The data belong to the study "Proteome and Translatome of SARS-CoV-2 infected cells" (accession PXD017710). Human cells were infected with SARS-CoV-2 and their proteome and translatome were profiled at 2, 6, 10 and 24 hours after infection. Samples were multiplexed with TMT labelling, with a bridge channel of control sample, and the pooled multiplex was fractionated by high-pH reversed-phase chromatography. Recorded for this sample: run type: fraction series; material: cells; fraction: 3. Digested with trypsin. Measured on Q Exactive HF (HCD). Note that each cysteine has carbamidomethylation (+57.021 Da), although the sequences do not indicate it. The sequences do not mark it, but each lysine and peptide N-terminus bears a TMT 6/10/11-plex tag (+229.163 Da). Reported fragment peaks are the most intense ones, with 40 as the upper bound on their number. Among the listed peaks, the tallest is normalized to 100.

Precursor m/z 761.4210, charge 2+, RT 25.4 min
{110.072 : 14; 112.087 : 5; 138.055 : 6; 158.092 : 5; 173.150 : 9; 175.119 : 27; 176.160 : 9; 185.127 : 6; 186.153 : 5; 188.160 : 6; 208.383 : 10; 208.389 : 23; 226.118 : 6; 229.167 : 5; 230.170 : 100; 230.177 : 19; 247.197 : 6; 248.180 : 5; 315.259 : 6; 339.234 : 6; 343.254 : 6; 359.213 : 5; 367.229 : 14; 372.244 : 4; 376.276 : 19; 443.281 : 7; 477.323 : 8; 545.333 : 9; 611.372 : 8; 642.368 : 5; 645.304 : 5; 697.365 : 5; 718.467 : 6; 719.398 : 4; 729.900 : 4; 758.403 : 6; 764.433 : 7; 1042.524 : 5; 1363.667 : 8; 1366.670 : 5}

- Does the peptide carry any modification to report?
  No.

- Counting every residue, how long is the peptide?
  Residue count: 9.

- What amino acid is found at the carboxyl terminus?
  Lysine, written K.

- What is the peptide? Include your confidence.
  HLYDTGETK (confident)

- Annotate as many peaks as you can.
  110.072 [H immonium], 230.170 [intact tag], 339.234 [a1], 367.229 [b1], 376.276 [y1], 477.323 [y2], 758.403 [b4], 764.433 [y5], 1042.524 [y7]

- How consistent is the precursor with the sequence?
  Theoretical m/z = 761.4193, thus error = +2.2 ppm.